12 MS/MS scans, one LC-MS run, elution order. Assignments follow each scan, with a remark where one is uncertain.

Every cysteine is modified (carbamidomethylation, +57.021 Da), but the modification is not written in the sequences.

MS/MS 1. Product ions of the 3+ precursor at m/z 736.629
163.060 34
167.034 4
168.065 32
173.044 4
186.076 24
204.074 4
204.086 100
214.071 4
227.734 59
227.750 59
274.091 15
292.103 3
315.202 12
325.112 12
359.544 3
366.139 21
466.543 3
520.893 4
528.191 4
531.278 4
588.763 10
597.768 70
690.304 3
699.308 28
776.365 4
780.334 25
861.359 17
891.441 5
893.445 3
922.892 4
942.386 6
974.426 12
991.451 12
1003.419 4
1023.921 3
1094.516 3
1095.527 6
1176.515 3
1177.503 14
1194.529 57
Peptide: QSNMSEPAK carrying about 1216 Da of N-glycan of unsettled composition
Posterior probability: 90%
Measured neutral mass: 2206.865 Da
Marked peaks:
168.065: HexNAc-2H2O
186.076: HexNAc-H2O
204.086: HexNAc
315.202: y3
366.139: HexHexNAc
466.543: Y2 3+
528.191: Hex2HexNAc
531.278: y5
597.768: Y1 2+
699.308: Y2 2+
776.365: y7
780.334: Y3 2+
861.359: Y4 2+
942.386: Y5 2+
991.451: Y0
1194.529: Y1

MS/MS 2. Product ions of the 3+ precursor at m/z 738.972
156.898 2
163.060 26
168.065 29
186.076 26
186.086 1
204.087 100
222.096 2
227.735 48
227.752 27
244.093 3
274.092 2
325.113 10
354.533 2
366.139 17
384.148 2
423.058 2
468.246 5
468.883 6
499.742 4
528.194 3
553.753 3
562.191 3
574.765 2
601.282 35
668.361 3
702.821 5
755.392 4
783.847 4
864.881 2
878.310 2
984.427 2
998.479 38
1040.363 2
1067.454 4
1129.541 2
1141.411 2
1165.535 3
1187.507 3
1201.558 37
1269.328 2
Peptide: N[+1216.4229]ESTVTGYK
Posterior probability: 90%
Chemical formula: C88H143N13O52
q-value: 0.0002
Measured neutral mass: 2213.894 Da
Marked peaks:
168.065: HexNAc-2H2O
186.076: HexNAc-H2O
204.087: HexNAc
244.093: b2
366.139: HexHexNAc
468.246: y4
468.883: Y2 3+
499.742: Y0 2+
528.194: Hex2HexNAc
601.282: Y1 2+
668.361: y6
702.821: Y2 2+
755.392: y7
783.847: Y3 2+
864.881: Y4 2+
998.479: Y0
1201.558: Y1

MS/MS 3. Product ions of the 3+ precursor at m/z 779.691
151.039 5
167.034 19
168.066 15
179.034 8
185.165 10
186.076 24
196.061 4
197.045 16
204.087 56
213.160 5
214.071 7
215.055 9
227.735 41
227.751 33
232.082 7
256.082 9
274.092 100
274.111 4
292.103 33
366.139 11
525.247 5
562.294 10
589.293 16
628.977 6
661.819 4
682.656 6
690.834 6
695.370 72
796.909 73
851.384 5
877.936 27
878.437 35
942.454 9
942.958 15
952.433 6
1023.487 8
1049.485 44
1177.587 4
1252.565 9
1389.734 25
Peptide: VIKPTSSDTTQGR plus O-linked sugar of composition HexNAc1Hex1NeuAc2 (+947.323 Da), site not determined
Posterior probability: 90%
Measured neutral mass: 2336.051 Da
Marked peaks:
168.066: HexNAc-2H2O
185.165: a2
186.076: HexNAc-H2O
204.087: HexNAc
213.160: b2
274.092: NeuAc-H2O
292.103: NeuAc
366.139: HexHexNAc
525.247: y10 2+
562.294: y5
589.293: y11 2+
695.370: Y0 2+
796.909: Y1 2+
851.384: y8
952.433: y9
1049.485: y10
1177.587: y11
1389.734: Y0

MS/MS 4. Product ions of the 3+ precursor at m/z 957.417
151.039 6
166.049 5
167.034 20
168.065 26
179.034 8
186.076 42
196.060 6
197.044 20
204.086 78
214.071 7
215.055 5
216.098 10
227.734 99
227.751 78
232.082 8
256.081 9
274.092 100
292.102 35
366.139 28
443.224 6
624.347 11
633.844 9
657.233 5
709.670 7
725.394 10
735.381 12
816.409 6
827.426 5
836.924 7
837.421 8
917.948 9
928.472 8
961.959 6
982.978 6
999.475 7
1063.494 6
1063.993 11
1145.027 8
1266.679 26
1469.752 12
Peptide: NTNLVTPSVGHK with O-linked sugar of composition HexNAc2Hex2NeuAc3 (+1603.551 Da); the site is not settled
Posterior probability: 90%
Measured neutral mass: 2869.229 Da
Marked peaks:
168.065: HexNAc-2H2O
186.076: HexNAc-H2O
204.086: HexNAc
216.098: b2
274.092: NeuAc-H2O
292.102: NeuAc
366.139: HexHexNAc
443.224: b4
624.347: y6
633.844: Y0 2+
657.233: HexHexNAcNeuAc
725.394: y7
735.381: Y1 2+
827.426: b8
1266.679: Y0
1469.752: Y1

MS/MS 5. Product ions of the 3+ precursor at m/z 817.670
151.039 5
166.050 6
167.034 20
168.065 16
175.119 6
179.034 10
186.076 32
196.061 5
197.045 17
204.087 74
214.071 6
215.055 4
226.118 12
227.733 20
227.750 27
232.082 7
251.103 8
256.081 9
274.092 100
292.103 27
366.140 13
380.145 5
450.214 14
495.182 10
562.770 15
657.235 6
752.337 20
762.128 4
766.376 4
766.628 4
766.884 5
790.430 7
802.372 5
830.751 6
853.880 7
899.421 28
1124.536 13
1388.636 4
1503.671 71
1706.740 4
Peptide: DYTPQPPASQEDR and O-linked sugar of composition HexNAc1Hex1NeuAc2 (+947.323 Da), position not fixed by the fragments
Posterior probability: 90%
Measured neutral mass: 2449.988 Da
Marked peaks:
168.065: HexNAc-2H2O
175.119: y1
186.076: HexNAc-H2O
204.087: HexNAc
226.118: PQ internal
251.103: a2
274.092: NeuAc-H2O
292.103: NeuAc
366.140: HexHexNAc
380.145: b3
450.214: y8 2+
562.770: y10 2+
657.235: HexHexNAcNeuAc
752.337: Y0 2+
802.372: y7
853.880: Y1 2+
899.421: y8
1124.536: y10
1388.636: y12
1503.671: Y0
1706.740: Y1

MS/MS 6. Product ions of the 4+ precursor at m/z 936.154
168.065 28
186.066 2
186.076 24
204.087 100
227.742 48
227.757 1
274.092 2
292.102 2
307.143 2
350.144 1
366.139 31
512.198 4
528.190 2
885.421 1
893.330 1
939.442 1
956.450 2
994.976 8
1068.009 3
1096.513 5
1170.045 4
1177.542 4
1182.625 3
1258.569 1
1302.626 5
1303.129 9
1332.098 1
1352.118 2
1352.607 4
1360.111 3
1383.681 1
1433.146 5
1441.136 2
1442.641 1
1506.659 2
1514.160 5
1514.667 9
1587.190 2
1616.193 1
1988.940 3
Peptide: LNQASFHSAPNVNVCK carrying about 1956 Da of N-glycan of unsettled composition
Posterior probability: 90%
Measured neutral mass: 3740.587 Da
Marked peaks:
168.065: HexNAc-2H2O
186.076: HexNAc-H2O
204.087: HexNAc
307.143: y2
366.139: HexHexNAc
512.198: HexHexNAcFuc
528.190: Hex2HexNAc
885.421: b8
939.442: b9-NH3
956.450: b9
994.976: Y1 2+
1068.009: Y1+Fuc 2+
1096.513: Y2 2+
1177.542: Y3 2+
1258.569: Y4 2+
1988.940: Y1

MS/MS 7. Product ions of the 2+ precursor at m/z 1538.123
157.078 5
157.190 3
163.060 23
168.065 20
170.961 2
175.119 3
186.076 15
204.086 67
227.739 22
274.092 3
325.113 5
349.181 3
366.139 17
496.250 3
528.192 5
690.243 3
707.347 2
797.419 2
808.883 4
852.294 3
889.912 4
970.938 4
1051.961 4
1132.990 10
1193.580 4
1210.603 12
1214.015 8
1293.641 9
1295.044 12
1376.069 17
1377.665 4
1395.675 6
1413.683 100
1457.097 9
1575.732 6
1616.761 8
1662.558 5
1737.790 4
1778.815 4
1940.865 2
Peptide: GELNSTLFSSR plus an N-glycan near 1865 Da; its composition is open
Posterior probability: 90%
Measured neutral mass: 3074.231 Da
Marked peaks:
168.065: HexNAc-2H2O
175.119: y1
186.076: HexNAc-H2O
204.086: HexNAc
349.181: y3
366.139: HexHexNAc
496.250: y4
528.192: Hex2HexNAc
707.347: Y1 2+
797.419: y7
808.883: Y2 2+
889.912: Y3 2+
970.938: Y4 2+
1051.961: Y5 2+
1210.603: Y0
1413.683: Y1
1616.761: Y2
1778.815: Y3
1940.865: Y4

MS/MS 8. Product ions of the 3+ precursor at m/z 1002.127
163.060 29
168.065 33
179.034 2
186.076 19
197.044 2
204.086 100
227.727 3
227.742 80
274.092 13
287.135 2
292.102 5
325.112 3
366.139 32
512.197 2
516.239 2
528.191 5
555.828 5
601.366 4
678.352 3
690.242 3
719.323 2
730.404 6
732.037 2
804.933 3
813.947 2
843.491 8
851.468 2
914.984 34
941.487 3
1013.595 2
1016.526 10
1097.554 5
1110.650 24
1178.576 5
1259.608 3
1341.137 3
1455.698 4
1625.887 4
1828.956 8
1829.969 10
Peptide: ANTTQPGIIEGGQVLK, glycosylated (about 1378 Da of glycan, composition uncertain)
Posterior probability: 90%
Measured neutral mass: 3003.359 Da
Marked peaks:
168.065: HexNAc-2H2O
186.076: HexNAc-H2O
204.086: HexNAc
287.135: b3
366.139: HexHexNAc
516.239: b5
528.191: Hex2HexNAc
555.828: y11 2+
601.366: y6
730.404: y7
732.037: Y3 3+
843.491: y8
914.984: Y1 2+
1013.595: y10
1016.526: Y2 2+
1097.554: Y3 2+
1110.650: y11
1178.576: Y4 2+
1259.608: Y5 2+
1625.887: Y0
1828.956: Y1
1829.969: Y1 M+1

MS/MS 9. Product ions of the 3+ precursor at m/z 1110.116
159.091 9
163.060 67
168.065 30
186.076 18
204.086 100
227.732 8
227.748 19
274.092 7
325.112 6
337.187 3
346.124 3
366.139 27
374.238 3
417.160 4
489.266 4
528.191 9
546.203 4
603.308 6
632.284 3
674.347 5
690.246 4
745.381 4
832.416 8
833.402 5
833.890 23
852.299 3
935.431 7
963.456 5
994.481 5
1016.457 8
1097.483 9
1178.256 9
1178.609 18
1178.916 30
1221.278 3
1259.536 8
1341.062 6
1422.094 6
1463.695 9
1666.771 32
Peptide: unidentified
Measured neutral mass: 3327.326 Da

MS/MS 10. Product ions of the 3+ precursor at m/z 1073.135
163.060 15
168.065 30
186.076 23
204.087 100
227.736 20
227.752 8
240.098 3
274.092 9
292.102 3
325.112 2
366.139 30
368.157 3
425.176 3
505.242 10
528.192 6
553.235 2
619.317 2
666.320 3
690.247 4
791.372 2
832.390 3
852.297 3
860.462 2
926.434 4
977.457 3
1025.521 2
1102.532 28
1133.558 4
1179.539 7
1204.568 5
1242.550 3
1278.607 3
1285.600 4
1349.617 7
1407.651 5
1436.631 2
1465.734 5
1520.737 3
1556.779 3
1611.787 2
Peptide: not identified
Measured neutral mass: 3216.383 Da

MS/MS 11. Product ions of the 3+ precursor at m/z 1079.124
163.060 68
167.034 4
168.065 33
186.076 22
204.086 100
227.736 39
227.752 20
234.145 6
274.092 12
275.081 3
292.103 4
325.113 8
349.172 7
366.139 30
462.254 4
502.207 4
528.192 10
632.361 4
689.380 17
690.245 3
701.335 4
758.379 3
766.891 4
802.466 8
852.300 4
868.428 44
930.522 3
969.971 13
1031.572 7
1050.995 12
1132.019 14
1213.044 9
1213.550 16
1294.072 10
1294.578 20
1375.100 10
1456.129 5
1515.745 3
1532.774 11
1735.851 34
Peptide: NCNLTQIGGLIDSK plus an N-glycan near 1703 Da; its composition is open
Posterior probability: 90%
Measured neutral mass: 3234.350 Da
Marked peaks:
168.065: HexNAc-2H2O
186.076: HexNAc-H2O
204.086: HexNAc
234.145: y2
275.081: b2
349.172: y3
366.139: HexHexNAc
462.254: y4
502.207: b4
528.192: Hex2HexNAc
632.361: y6
689.380: y7
766.891: Y0 2+
802.466: y8
868.428: Y1 2+
930.522: y9
969.971: Y2 2+
1031.572: y10
1050.995: Y3 2+
1132.019: Y4 2+
1213.044: Y5 2+
1213.550: Y5 2+ M+1
1532.774: Y0
1735.851: Y1

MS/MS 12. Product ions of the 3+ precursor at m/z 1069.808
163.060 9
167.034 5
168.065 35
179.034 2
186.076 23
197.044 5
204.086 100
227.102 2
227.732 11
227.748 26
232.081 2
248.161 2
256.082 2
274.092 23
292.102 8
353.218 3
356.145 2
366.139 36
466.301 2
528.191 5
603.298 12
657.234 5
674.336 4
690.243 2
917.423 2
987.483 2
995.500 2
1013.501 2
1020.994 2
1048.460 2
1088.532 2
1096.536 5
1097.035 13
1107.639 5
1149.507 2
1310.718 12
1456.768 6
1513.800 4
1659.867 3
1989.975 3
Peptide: unassigned
Measured neutral mass: 3206.402 Da

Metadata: The digesting enzyme was trypsin. The method of fragmentation was HCD.